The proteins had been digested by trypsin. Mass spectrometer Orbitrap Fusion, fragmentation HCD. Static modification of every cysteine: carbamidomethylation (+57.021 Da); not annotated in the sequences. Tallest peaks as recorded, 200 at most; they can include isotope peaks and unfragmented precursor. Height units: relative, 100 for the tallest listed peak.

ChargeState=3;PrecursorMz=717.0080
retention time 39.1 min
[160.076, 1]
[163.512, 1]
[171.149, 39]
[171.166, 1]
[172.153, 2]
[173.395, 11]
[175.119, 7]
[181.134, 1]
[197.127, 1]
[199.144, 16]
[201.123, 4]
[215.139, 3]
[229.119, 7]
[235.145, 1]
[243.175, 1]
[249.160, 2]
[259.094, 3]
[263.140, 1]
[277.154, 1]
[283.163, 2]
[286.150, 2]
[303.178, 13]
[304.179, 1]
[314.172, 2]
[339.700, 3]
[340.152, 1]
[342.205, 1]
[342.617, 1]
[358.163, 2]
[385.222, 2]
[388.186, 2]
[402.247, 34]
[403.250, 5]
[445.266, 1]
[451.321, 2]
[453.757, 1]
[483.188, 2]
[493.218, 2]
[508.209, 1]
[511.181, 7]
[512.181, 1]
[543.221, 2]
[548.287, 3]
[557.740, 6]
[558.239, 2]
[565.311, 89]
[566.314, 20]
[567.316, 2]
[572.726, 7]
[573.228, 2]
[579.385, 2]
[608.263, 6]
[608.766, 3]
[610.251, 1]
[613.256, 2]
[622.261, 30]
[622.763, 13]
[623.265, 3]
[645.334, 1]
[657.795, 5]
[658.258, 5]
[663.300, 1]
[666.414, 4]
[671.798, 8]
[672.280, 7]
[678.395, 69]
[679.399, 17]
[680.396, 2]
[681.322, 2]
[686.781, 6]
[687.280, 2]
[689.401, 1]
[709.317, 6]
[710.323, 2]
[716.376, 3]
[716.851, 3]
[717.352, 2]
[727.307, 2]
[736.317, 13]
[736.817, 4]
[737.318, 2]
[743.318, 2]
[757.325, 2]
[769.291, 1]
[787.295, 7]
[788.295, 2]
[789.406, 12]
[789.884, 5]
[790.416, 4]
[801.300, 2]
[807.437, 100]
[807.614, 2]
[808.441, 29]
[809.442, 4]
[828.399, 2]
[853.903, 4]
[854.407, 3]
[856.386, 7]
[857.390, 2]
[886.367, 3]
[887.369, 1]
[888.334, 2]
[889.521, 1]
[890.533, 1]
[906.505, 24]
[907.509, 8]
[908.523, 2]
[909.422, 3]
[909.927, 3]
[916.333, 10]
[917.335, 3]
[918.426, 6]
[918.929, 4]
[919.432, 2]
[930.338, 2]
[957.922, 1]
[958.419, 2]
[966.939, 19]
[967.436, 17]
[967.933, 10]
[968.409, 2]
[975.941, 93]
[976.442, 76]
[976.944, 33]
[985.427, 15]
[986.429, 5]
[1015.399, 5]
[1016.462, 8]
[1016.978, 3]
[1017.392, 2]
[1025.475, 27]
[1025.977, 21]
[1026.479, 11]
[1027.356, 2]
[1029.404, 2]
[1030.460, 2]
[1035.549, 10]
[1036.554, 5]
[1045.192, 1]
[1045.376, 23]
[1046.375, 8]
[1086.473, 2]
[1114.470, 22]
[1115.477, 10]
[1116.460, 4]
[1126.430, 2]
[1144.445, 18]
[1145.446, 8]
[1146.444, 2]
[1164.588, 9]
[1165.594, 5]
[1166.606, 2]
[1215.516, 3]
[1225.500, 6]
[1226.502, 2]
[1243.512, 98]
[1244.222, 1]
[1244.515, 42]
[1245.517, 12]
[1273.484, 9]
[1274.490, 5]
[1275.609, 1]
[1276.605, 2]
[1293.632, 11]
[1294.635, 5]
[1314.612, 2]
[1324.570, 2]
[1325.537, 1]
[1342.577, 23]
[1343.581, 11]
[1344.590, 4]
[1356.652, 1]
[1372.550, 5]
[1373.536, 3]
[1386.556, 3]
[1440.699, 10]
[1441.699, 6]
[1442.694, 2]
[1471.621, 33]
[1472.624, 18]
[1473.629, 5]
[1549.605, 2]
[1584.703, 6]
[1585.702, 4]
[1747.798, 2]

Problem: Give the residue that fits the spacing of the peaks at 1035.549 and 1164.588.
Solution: They sit 129.039 apart, and that matches glutamate (E) (residue mass 129.043).

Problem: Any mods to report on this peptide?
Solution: No, nothing to report.

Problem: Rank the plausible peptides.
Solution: VVDEEHFEEEVELYVQR (secure, 99%)

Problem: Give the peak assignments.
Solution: 171.149 a2, 172.153 a2 M+1, 175.119 y1, 181.134 b2-H2O, 199.144 b2, 201.123 EV-CO internal, 229.119 EV internal, 235.145 YV-CO internal, 249.160 LY-CO internal, 259.094 EE internal, 263.140 YV internal, 277.154 LY internal, 286.150 y2-NH3, 303.178 y2, 304.179 y2 M+1, 314.172 b3, 339.700 y5 2+, 340.152 EEV-H2O internal, 342.205 VEL internal, 358.163 EEV internal, 385.222 y3-NH3, 402.247 y3, 403.250 y3 M+1, 453.757 y7 2+, 493.218 b8 2+, 511.181 DEEH internal, 512.181 DEEH internal M+1, 543.221 EEHF internal, 548.287 y4-NH3, 557.740 b9 2+, 558.239 b9 2+ M+1, 565.311 y4, 566.314 y4 M+1, 567.316 y4 M+2, 613.256 b10-H2O 2+, 622.261 b10 2+, 622.763 b10 2+ M+1, 623.265 b10 2+ M+2, 671.798 b11 2+, 678.395 y5, 679.399 y5 M+1, 680.396 y5 M+2, 681.322 a6, 709.317 b6, 710.323 b6 M+1, 727.307 b12-H2O 2+, 736.317 b12 2+, 736.817 b12 2+ M+1, 737.318 b12 2+ M+2, 807.437 y6, 808.441 y6 M+1, 809.442 y6 M+2, 853.903 y13 2+, 854.407 y13 2+ M+1, 856.386 b7, 857.390 b7 M+1, 906.505 y7, 907.509 y7 M+1, 909.422 y14-H2O 2+, 909.927 y14-H2O 2+ M+1, 918.426 y14 2+, 918.929 y14 2+ M+1, 919.432 y14 2+ M+2, 966.939 y15-H2O 2+, 967.436 y15-H2O 2+ M+1, 967.933 y15-H2O 2+ M+2, 975.941 y15 2+, 976.442 y15 2+ M+1, 976.944 y15 2+ M+2, 985.427 b8, 986.429 b8 M+1, 1016.462 y16-H2O 2+, 1025.475 y16 2+, 1025.977 y16 2+ M+1, 1026.479 y16 2+ M+2, 1035.549 y8, 1036.554 y8 M+1, 1086.473 a9, 1114.470 b9, 1115.477 b9 M+1, 1164.588 y9, 1165.594 y9 M+1, 1166.606 y9 M+2, 1215.516 a10, 1225.500 b10-H2O, 1226.502 b10-H2O M+1, 1243.512 b10, 1244.515 b10 M+1, 1245.517 b10 M+2, 1276.605 y10-NH3, 1293.632 y10, 1294.635 y10 M+1, 1324.570 b11-H2O, 1342.577 b11, 1343.581 b11 M+1, 1344.590 b11 M+2, 1440.699 y11, 1441.699 y11 M+1, 1442.694 y11 M+2, 1471.621 b12, 1472.624 b12 M+1, 1473.629 b12 M+2, 1584.703 b13, 1585.702 b13 M+1

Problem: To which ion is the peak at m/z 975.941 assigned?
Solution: Identity of m/z 975.941: y15 2+ - the last 15 residues (DEEHFEEEVELYVQR), charge 2+.

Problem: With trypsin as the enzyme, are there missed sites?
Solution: There are none.

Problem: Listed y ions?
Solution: y1, y2, y3, y4, y5, y6, y7, y8, y9, y10, y11, y13, y14, y15 and y16.

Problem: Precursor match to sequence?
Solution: m/z (calc) = 717.0077; error = +0.5 ppm.